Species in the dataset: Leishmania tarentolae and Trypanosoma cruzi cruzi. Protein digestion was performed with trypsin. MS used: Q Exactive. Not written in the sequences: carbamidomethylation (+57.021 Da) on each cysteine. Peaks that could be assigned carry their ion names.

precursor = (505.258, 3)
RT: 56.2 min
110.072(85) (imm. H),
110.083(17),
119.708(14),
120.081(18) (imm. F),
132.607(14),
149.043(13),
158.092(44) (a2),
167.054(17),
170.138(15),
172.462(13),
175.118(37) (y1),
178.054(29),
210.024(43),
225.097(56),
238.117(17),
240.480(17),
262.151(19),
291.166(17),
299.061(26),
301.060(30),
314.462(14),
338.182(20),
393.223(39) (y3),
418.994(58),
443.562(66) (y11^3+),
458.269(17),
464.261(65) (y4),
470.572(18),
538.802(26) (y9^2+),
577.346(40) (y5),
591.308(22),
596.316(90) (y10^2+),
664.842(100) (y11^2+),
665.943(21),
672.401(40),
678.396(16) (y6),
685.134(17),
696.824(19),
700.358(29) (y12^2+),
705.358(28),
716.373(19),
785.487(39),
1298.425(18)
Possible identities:
  NAHDRQNTLAAFR - 99%
Modifications: none
Share of listed intensity explained: 48%
Backbone bonds with an ion: 9 of 12
Order taken from the database: R5-N7, A11-F12